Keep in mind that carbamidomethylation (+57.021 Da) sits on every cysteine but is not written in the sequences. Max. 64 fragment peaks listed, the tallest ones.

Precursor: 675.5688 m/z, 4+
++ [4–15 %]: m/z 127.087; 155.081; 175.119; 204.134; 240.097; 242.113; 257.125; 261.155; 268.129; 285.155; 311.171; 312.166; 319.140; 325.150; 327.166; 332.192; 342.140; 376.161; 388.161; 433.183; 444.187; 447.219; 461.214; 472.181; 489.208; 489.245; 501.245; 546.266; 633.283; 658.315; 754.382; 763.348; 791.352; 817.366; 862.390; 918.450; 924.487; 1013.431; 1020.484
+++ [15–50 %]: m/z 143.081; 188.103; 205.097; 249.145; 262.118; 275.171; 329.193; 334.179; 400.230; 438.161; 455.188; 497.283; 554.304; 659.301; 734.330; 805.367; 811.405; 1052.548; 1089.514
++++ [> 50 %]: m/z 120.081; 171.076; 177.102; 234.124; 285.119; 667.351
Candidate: GFP(+15.99)GNP(+15.99)GPP(+15.99)GSP(+15.99)GAAGHQGAIGSP(+15.99)GPAGPR - 35%
Observed mass: 2698.246 Da
Labelled peaks: 120.081 F immonium, 127.087 internal-GP-CO, 143.081 internal-AA, 155.081 internal-GP, 171.076 internal-P(+15.99)G, 175.119 y1, 177.102 a2, 205.097 b2, 242.113 internal-P(+15.99)GA, 249.145 y5 2+, 257.125 internal-QGA, 268.129 internal-P(+15.99)GP, 285.119 internal-P(+15.99)GN, 312.166 y3-NH3, 325.150 internal-GPP(+15.99)G, 329.193 y3, 334.179 y7 2+, 342.140 internal-GNP(+15.99)G, 400.230 y4, 455.188 internal-P(+15.99)GNP(+15.99)G, 461.214 a5, 472.181 b5-NH3, 489.208 b5, 497.283 y5, 554.304 y6, 667.351 y7, 754.382 y8, 811.405 y9, 924.487 y10, 1013.431 b11, 1052.548 y12

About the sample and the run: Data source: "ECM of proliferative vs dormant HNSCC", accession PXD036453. Species in the dataset: Homo sapiens and Mus musculus. Experimental condition: strain: HEp3; material: tumor xenograft; health: head and neck squamous cell carcinoma; tumor state: proliferative; extract: decellularized ECM-enriched insoluble fraction. Enzymatic digestion was performed using trypsin. Instrument: LTQ Orbitrap Velos.